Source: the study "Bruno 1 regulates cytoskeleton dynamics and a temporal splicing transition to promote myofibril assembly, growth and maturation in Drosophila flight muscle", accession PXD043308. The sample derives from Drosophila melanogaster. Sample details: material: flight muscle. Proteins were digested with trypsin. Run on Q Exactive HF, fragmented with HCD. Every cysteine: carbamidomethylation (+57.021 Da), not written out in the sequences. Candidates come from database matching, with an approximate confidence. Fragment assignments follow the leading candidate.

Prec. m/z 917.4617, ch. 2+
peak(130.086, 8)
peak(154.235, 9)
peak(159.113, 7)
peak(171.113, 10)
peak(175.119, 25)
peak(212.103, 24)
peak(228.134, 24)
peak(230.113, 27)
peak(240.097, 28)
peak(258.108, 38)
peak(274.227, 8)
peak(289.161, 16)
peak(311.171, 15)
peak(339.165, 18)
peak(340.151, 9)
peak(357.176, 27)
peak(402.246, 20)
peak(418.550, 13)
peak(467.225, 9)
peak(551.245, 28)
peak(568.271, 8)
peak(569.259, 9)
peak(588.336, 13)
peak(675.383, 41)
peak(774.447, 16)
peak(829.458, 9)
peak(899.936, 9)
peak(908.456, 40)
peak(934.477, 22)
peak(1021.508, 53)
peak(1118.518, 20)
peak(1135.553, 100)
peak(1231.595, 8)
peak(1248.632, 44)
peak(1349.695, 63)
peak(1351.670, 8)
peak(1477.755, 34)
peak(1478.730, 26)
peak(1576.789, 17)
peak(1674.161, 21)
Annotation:
| m/z | ion |
|---|---|
| 1135.553 | y10 |
| 1349.695 | y12 |
| 1021.508 | y9 |
| 1248.632 | y11 |
| 675.383 | y6 |
| 908.456 | precursor-H2O++ |
| 258.108 | b2 |
| 1477.755 | y13 |
| 240.097 | b2-H2O |
| 230.113 | a2 |
| 357.176 | b3 |
| 175.119 | y1 |
| 228.134 | int(VQ) |
| 934.477 | y8 |
| 402.246 | y3 |
| 1118.518 | y10-NH3 |
| 339.165 | b3-H2O |
| 1576.789 | y14 |
| 774.447 | y7 |
| 289.161 | y2 |
| 569.259 | b5-NH3 |
| 340.151 | b3-NH3 |
| 467.225 | b4-H2O |
| 568.271 | y10++ |
| 1231.595 | y11-NH3 |
Peptide call: QEVQTLNSCVSSVINR
Estimated probability: 0.99
Modifications: only the fixed ones | Chemical formula: C74H128N24O28S | Error: +2.1 ppm | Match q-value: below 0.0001 | Protein's organism: Drosophila melanogaster | Order not fixed by the main ion series: Q1-E2, S11-V13